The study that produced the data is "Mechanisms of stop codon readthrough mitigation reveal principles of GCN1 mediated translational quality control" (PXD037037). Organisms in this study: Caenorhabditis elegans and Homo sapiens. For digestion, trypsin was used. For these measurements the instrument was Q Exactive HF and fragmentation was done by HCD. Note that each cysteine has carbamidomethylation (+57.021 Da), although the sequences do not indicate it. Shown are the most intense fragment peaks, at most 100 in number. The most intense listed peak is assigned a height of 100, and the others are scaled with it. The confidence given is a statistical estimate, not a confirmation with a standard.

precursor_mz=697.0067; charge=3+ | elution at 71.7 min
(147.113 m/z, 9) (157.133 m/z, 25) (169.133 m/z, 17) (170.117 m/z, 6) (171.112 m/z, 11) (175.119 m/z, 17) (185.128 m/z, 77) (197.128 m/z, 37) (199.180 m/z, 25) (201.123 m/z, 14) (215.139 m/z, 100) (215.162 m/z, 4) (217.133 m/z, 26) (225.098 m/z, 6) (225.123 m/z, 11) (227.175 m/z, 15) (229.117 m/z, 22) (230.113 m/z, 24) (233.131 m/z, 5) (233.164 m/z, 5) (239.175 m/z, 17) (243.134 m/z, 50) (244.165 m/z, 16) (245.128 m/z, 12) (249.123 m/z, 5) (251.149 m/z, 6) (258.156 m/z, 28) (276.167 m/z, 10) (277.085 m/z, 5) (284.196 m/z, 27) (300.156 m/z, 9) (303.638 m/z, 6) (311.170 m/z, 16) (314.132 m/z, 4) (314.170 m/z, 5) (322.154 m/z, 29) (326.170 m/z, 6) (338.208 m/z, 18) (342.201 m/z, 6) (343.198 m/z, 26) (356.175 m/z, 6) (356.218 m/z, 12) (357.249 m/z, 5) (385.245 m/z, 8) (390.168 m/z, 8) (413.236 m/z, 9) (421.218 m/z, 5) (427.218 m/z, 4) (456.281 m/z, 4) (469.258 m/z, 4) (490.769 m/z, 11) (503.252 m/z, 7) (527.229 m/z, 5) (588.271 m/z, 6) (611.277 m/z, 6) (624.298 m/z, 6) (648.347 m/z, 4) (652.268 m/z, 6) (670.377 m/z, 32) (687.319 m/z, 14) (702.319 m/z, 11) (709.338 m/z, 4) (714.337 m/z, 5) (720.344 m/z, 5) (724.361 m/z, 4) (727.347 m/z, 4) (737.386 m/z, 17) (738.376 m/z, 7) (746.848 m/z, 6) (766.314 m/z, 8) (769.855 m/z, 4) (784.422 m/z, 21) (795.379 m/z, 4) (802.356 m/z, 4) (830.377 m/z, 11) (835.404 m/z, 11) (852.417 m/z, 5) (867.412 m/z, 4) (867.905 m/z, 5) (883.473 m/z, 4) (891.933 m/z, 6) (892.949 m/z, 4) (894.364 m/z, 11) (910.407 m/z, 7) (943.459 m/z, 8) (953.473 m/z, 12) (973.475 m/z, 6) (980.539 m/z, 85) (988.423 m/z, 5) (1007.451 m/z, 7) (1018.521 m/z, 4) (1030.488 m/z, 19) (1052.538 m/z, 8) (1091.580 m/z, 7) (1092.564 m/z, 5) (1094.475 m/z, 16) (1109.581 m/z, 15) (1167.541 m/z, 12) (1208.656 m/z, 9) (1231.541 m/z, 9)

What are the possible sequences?
EILLEM(ox)IHSIQNSQDM(ox)R (99%)

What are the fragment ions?
ion	m/z
y1	175.119
a2	215.139
b2-H2O	225.123
b2	243.134
y2-CH4SO	258.156
y2	322.154
b3-H2O	338.208
b3	356.218
internal-LEM(ox)	390.168
internal-LLEM(ox)	503.252
internal-EM(ox)IH	527.229
y5-CH4SO	588.271
y5	652.268
y6-CH4SO	702.319
y6	766.314
y13-NH3^2	802.356
y7-CH4SO	830.377
y14-CH4SO^2	835.404
y14^2	867.412
y7	894.364
y8-CH4SO	943.459
y8	1007.451
y9-CH4SO	1030.488
y9	1094.475
y10-CH4SO	1167.541
y10	1231.541
Further peaks fit a co-eluting peptide: IAVEPVNPSELPK, charge 2, m/z 696.89; its peaks: y1 147.113, b2 185.128, y2 244.165, b3 284.196, y3 357.249, b4 413.236, y6 670.377, y7 784.422, y9 980.539, y10 1109.581, y11 1208.656